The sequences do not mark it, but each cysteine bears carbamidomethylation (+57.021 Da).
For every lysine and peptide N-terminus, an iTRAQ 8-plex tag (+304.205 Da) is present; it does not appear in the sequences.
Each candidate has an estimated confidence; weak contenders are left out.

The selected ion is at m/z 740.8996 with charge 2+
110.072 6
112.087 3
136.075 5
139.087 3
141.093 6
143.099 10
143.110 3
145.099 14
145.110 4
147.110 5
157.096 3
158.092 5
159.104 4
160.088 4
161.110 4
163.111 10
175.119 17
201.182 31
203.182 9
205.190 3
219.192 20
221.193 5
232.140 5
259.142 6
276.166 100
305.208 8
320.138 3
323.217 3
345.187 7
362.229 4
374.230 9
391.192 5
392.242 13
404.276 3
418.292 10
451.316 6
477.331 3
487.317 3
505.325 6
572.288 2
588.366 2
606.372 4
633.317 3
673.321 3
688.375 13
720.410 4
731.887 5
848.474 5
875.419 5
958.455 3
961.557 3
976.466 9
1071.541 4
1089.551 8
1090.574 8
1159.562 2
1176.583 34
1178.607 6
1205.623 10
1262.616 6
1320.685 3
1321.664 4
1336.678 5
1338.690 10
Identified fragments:
  112.087 imm R-NH3
  158.092 y1-NH3
  175.119 y1
  259.142 y2-NH3
  276.166 y2
  391.192 y3
  392.242 b1
  477.331 a2
  487.317 b2-H2O
  505.325 b2
  588.366 b3-H2O
  606.372 b3
  633.317 y5
  720.410 b4
  731.887 precursor-H2O++
  848.474 b5
  875.419 y7
  958.455 y8-H2O
  961.557 b6
  976.466 y8
  1071.541 y9-H2O
  1089.551 y9
  1205.623 b8
Likeliest peptide: SLTNQLEDTR [99%]
Modified residues: only the fixed ones | Molecular formula: C54[13C]7H105N18[15N]O23 | Theoretical neutral mass: 1479.7836 Da | Precursor mass error: +0.7 ppm | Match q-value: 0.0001 | Observed mass: 1479.785 Da | Cleavage: one end was not made by the enzyme | Stretches of unproven order: none

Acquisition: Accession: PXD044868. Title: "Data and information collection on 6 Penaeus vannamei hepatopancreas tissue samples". Material from Penaeus vannamei was analysed. Sample conditions: material: hepatopancreas; treatment: white spot syndrome virus infection; time: 12 h post infection. The digesting enzyme was trypsin. The instrument in this experiment was Q Exactive HF.